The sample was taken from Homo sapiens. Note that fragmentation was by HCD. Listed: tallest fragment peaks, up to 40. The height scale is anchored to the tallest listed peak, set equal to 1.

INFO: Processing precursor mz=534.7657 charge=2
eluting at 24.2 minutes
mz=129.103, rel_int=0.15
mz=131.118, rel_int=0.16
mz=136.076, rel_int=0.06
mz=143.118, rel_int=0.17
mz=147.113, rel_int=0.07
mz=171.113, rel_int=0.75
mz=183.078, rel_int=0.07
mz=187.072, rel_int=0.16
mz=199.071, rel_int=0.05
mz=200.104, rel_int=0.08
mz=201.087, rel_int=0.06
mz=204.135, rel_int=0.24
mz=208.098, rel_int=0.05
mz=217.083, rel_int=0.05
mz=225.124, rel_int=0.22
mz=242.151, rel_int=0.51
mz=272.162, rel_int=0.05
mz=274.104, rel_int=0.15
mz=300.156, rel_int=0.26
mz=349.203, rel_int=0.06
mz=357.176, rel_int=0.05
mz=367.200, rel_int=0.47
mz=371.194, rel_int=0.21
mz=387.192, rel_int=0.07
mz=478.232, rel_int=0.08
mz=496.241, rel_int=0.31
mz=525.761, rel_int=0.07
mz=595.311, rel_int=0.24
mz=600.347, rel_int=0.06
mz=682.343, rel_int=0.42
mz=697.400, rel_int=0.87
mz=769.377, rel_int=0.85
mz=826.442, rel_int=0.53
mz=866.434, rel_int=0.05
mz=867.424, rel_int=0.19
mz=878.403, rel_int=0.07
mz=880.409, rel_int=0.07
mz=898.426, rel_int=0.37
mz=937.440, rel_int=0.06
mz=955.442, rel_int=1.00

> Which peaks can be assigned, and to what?
147.11 [y1 +K] | 204.14 [y2 +G] | 367.20 [y3 +Y] | 496.24 [y4 +E] | 595.31 [y5 +V] | 682.34 [y6 +S] | 769.38 [y7 +S] | 898.43 [y8 +E] | 955.44 [y9 +G] | 171.11 [b2 +LG] | 300.16 [b3 +E] | 387.19 [b4 +S] | 129.10 [y1-H2O] | 478.23 [y4-H2O] | 880.41 [y8-H2O] | 937.44 [y9-H2O] | 143.12 [a2] | 272.16 [a3] | 525.76 [precursor-H2O++] | 187.07 [int. GE] | 199.07 [int. ES-H2O] | 217.08 [int. ES] | 274.10 [int. GES] | 136.08 [Y immonium]

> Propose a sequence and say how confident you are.
LGESSVEYGK
Chance of being right: 99%
Also possible: none

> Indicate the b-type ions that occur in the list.
b2, b3 and b4.

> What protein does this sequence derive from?
Fatty acid desaturase 3 (FADS3, Q9Y5Q0), residues 243 to 252.